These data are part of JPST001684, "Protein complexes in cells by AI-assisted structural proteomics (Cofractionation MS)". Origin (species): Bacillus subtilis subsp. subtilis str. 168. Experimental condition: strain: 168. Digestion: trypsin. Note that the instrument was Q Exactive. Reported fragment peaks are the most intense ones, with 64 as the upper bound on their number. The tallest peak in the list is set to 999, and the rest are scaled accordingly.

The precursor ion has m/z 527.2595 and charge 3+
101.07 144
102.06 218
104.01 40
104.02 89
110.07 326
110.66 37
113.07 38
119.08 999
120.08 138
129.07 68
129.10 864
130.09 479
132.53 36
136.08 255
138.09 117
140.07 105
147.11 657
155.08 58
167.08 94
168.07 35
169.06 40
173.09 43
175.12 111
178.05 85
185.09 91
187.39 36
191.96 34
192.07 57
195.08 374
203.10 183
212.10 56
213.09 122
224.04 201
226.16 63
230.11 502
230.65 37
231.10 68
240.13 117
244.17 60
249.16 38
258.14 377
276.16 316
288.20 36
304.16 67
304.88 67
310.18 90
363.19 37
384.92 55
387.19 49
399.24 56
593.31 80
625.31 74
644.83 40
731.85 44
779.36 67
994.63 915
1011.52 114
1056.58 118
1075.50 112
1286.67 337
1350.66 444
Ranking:
#1 TQTEGM(ox)LRELEEK, 90%
Theoretical neutral mass: 1578.7559 Da
Share of listed intensity explained: 47%
Cleavages seen: 5 of 12
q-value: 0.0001
Species: Bacillus subtilis
Observed mass: 1578.757 Da
Order not shown by the fragments: T1-Q2, E4-L10
Assignments: 129.10 = y1-H2O, 147.11 = y1, 230.11 = b2, 130.09 = y1-NH3, 1350.66 = y11, 258.14 = y2-H2O, 1286.67 = y11-CH4SO, 276.16 = y2, 102.06 = imm E, 203.10 = y3^2, 101.07 = imm Q, 213.09 = b2-NH3, 593.31 = y10-CH4SO^2, 625.31 = y10^2, 212.10 = b2-H2O, 399.24 = LRE internal, 387.19 = y3-H2O